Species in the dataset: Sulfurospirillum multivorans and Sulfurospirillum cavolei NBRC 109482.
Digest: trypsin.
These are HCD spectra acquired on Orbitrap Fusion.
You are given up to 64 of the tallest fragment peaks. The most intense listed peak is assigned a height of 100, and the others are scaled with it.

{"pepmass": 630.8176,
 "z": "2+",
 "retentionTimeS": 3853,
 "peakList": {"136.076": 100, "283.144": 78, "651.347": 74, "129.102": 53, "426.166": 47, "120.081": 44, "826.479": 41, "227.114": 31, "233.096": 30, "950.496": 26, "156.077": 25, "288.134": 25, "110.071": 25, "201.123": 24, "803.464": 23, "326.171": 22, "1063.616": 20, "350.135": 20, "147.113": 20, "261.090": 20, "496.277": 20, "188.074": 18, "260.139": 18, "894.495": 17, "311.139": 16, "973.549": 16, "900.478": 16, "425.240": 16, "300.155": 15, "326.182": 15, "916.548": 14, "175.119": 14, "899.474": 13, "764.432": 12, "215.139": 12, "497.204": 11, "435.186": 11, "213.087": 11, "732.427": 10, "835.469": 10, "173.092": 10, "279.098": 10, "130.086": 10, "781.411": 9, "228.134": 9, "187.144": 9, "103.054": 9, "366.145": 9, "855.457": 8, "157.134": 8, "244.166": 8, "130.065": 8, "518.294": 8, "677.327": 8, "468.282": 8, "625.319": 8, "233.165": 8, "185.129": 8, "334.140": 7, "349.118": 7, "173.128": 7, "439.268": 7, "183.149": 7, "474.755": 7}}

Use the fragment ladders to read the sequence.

A neutral mass of 1259.621 Da follows from the precursor at m/z 630.8176 with charge 2+.

Beginning at water plus a proton (19.018), read the y ions from the C-terminus:
y1 156.077: +137.059 = H
y2 227.114: +71.037 = A
y3 326.182: +99.068 = V
y4 439.268: +113.086 = L/I
y6 651.347: +212.079 = possibly D + P (order not shown)
y7 764.432: +113.085 = L/I
y8 835.469: +71.037 = A
y9 950.496: +115.027 = D
Step from the last y ion to MH+: 310.13 = possibly F + Y (order not shown)

The b ladder begins at 1.007 (a proton) and is read from the N-terminus:
b2 311.139: +310.132 = possibly F + Y (order not shown)
b3 426.166: +115.027 = D
b4 497.204: +71.038 = A

That gives [310.132 Da]DAL[212.079 Da]LVAH; these steps do not settle the rest. Leu and Ile weigh the same, so both are written L.

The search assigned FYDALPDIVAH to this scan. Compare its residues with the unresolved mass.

FY weighs 310.132, for the gap of 310.132.
PD weighs 212.080, for the gap of 212.079.
Calculated mass 1259.619 Da; observed 1259.621 Da.

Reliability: firm
Fragment annotation: 110.071 (immonium H) | 120.081 (immonium F) | 136.076 (immonium Y) | 156.077 (y(1)) | 157.134 (internal-AL-CO) | 185.129 (internal-AL) | 213.087 (internal-PD) | 227.114 (y(2)) | 279.098 (internal-YD) | 283.144 (a(2)) | 300.155 (internal-DAL) | 311.139 (b(2)) | 326.171 (internal-LPD) | 326.182 (y(3)) | 350.135 (internal-YDA) | 425.240 (internal-PDIV) | 426.166 (b(3)) | 439.268 (y(4)) | 496.277 (internal-PDIVA) | 497.204 (b(4)) | 651.347 (y(6)) | 764.432 (y(7)) | 835.469 (y(8)) | 950.496 (y(9))